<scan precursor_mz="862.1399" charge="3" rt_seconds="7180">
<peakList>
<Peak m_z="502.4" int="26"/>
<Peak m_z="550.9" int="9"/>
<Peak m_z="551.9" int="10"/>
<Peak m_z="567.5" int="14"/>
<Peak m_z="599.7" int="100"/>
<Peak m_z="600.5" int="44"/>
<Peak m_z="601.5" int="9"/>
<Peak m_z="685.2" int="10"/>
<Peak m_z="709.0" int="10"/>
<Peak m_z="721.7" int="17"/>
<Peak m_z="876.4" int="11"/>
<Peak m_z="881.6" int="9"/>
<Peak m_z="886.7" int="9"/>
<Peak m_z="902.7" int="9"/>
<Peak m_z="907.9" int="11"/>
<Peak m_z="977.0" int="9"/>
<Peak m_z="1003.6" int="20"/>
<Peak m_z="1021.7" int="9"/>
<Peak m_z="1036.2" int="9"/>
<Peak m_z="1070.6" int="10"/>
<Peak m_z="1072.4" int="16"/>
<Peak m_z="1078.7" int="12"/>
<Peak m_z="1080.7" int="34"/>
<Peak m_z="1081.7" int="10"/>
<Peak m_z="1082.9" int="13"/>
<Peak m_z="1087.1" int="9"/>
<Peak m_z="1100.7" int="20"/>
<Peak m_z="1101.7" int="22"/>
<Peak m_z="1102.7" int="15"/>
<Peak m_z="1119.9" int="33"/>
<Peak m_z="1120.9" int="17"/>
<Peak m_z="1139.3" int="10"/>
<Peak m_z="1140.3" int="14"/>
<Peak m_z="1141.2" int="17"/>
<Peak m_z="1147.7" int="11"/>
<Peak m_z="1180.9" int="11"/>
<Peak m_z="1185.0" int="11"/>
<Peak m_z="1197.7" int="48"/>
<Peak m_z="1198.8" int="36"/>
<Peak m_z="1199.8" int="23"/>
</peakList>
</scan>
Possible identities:
1) VAVVESMVTATEVAPPPPPVEVPIR	weak, 60%
2) something unlisted	weak, 40%
Neutral mass: 2583.398 Da
Assignments:
mz,ion
502.4,y9++
550.9,y10++
599.7,y11++
1003.6,y9
1070.6,b11-H2O
1100.7,y10
1140.3,b23-H2O++
1197.7,y11
1198.8,y11 M+1

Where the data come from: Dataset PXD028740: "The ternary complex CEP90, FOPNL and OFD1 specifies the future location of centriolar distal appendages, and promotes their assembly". Sample organism: Homo sapiens. Recorded for this sample: strain: HEK293 Flp-In T-REx; material: centrosome-nucleus complexes; extract: streptavidin pull-down (BioID). The proteins had been digested by trypsin. Instrument: Orbitrap Fusion, CID. The fragment scans are low resolution (about ±0.5 m/z).